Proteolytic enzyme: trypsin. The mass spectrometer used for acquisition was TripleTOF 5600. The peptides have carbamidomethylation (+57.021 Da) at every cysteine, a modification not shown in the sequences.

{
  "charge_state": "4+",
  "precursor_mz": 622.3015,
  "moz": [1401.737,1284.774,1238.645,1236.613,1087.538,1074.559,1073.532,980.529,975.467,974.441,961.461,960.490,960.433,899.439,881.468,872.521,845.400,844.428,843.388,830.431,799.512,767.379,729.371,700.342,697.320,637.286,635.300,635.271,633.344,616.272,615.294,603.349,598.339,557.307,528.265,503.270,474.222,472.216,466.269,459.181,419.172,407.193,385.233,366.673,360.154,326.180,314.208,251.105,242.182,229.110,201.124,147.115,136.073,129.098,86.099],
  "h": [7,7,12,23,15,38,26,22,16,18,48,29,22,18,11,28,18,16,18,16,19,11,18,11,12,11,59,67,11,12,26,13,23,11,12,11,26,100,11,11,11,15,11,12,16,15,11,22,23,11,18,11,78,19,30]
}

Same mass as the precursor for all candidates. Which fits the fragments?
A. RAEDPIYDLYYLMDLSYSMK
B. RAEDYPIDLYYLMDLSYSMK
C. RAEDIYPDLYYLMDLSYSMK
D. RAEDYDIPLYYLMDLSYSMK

B = RAEDYPIDLYYLMDLSYSMK. The b and y ions that match come to 10 for A, 12 for B, 10 for C and 10 for D.

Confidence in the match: 99%
Fragment assignments: imm(L/I) 86.10, imm(Y) 136.07, y(1) 147.12, b(6)^2 366.67, b(4) 472.22, b(9)-H2O^2 528.27, y(5) 615.29, b(5) 635.27, b(11)^2 700.34, y(7) 843.39, b(7) 845.40, b(8) 960.43, y(8) 974.44, b(9) 1073.53, y(9) 1087.54, b(10) 1236.61